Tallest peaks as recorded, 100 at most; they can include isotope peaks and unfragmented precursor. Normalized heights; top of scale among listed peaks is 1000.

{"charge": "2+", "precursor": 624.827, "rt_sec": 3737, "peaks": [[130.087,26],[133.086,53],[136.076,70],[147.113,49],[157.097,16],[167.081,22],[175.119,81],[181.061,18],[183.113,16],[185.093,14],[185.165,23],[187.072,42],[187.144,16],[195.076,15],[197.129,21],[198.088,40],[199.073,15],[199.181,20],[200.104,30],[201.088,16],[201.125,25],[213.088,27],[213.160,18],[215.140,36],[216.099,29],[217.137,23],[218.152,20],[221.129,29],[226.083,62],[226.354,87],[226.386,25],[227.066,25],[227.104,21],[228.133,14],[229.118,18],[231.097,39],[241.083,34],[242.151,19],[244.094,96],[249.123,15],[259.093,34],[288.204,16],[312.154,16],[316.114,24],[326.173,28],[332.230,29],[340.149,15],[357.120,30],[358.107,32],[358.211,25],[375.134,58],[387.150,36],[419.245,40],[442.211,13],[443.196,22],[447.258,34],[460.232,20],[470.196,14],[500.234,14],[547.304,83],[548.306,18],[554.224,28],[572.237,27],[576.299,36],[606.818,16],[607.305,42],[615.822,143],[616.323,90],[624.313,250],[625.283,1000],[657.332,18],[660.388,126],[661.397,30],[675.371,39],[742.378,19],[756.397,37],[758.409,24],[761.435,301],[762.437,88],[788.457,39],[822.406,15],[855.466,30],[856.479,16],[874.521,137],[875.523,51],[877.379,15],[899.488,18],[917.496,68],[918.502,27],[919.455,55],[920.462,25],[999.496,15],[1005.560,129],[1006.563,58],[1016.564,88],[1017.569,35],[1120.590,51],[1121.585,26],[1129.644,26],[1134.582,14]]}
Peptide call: QDMLTLQMIR
Match probability: 0.98
PTMs: none
Chemical formula: C52H93N15O16S2
Matched intensity: 37%
Annotation: [(175.119, "y1"), (187.144, "internal LT-28"), (197.129, "internal LT-18"), (215.140, "internal LT"), (216.099, "a2"), (226.083, "b2-18"), (227.066, "b2-17"), (242.151, "internal LQ"), (244.094, "b2"), (288.204, "y2"), (357.120, "b3-18"), (358.107, "b3-17"), (375.134, "b3"), (419.245, "y3"), (547.304, "y4"), (548.306, "y4+i"), (572.237, "b5-17"), (615.822, "precursor-18^2"), (616.323, "precursor-18^2+i"), (660.388, "y5"), (661.397, "y5+i"), (761.435, "y6"), (762.437, "y6+i"), (874.521, "y7"), (875.523, "y7+i"), (1005.560, "y8"), (1006.563, "y8+i"), (1120.590, "y9"), (1121.585, "y9+i")]

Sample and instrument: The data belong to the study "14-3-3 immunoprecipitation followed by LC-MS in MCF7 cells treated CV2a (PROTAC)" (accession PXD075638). The sample was prepared from Homo sapiens. enzyme=trypsin. For these measurements the instrument was Orbitrap Exploris 480 and fragmentation was done by HCD.